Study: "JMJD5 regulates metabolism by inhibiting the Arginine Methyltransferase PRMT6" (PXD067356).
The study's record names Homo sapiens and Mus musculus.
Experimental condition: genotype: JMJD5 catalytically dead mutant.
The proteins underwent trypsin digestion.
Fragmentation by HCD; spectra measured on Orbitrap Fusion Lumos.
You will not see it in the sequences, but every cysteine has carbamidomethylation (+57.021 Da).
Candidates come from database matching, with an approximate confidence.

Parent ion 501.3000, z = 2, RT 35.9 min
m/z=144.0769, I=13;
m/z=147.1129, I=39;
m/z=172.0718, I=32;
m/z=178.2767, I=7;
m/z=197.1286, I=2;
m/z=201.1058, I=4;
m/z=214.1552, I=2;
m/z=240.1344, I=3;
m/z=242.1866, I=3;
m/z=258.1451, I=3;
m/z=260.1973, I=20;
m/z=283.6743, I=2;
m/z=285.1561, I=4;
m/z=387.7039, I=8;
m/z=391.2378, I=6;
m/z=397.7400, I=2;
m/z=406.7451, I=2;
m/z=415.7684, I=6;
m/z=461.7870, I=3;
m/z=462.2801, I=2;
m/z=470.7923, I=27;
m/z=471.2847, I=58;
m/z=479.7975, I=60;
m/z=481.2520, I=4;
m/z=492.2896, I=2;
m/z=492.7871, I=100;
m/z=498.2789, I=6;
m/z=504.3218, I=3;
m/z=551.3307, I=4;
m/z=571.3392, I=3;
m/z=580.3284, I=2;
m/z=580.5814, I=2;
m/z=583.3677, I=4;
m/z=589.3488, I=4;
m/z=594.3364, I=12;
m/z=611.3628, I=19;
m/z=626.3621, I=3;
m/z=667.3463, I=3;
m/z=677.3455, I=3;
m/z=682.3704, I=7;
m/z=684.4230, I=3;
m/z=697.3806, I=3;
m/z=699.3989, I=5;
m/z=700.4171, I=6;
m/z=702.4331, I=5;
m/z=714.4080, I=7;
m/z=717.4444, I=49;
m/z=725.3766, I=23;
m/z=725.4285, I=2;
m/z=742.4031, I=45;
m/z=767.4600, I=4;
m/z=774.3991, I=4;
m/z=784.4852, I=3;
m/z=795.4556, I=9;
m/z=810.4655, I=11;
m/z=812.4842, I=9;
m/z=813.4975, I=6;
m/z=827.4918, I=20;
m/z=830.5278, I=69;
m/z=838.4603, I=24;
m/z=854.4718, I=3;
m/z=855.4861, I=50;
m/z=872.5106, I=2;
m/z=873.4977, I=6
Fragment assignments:
| m/z | ion |
|---|---|
| 144.0769 | a1 |
| 147.1129 | y1 |
| 172.0718 | b1 |
| 242.1866 | y2-H2O |
| 260.1973 | y2 |
| 285.1561 | b2 |
| 391.2378 | y3 |
| 415.7684 | y7++ |
| 481.2520 | b4-NH3 |
| 492.2896 | prec-H2O++ |
| 492.7871 | prec-NH3++ |
| 498.2789 | b4 |
| 504.3218 | y4 |
| 583.3677 | a5 |
| 594.3364 | b5-NH3 |
| 611.3628 | b5 |
| 700.4171 | y6-NH3 |
| 714.4080 | a6 |
| 717.4444 | y6 |
| 725.3766 | b6-NH3 |
| 742.4031 | b6 |
| 813.4975 | y7-NH3 |
| 827.4918 | a7 |
| 830.5278 | y7 |
| 838.4603 | b7-NH3 |
| 855.4861 | b7 |
Proposed sequence: (carb)-QLGRIMLK
Posterior probability: 85%
Not ruled out: -
Formula: C43H80N14O11S; Theoretical neutral mass: 1000.5852 Da; Backbone bonds with an ion: 6 of 7; Measured neutral mass: 1000.585 Da; Order taken from the database: G3-R4